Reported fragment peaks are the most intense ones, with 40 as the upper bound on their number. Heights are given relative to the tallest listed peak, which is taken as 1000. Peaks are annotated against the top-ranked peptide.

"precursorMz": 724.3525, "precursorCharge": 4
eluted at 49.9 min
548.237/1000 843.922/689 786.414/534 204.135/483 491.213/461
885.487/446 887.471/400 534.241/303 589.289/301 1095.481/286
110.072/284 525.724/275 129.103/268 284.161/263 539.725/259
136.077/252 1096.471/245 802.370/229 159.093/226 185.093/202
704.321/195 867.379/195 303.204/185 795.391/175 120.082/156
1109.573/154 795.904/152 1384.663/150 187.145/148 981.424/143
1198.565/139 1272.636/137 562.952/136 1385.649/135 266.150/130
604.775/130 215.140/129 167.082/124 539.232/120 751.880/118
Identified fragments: y2 at 204.135; y3 at 303.204; y8 at 885.487; y10 at 1109.573; y11 at 1272.636; y13^2 at 751.880; y14^2 at 795.391; y15^2 at 843.922; y15^3 at 562.952; b6 at 589.289; b7 at 704.321; b8 at 867.379; b9 at 981.424; b9^2 at 491.213; b10^2 at 548.237; b11^2 at 604.775; y1-H2O at 129.103; b10-H2O^2 at 539.232; b10-NH3^2 at 539.725; PS-H2O internal at 167.082; PS internal at 185.093; PSV-H2O internal at 266.150; PSV internal at 284.161; H immonium at 110.072; Y immonium at 136.077; W immonium at 159.093
Top candidate: TGHGHVN[Deamidated]YNNIPSVMYSHPEVAWVGK - fairly high / TGHGHVNYN[Deamidated]NIPSVMYSHPEVAWVGK - very low
Positional isomers that this scan does not fully resolve.
Theoretical neutral mass: 2893.3606 Da
Error: +7.0 ppm
Matched intensity: 68%
Neutral mass: 2893.381 Da
Residues whose order the peaks leave open: T1-V6, V14-M15, S17-H18, P19-W23, G25-K26

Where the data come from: The sample under study is from Saccharomyces cerevisiae. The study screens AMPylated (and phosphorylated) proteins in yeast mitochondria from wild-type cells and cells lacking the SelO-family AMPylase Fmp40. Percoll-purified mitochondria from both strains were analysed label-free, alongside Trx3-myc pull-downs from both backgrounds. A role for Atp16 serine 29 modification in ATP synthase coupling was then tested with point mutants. The sample: material: mitochondria; genotype: wild type; method: Orbitrap Exploris 480, DDA positive mode. Protein cleavage by trypsin. Ion dissociation was performed by HCD.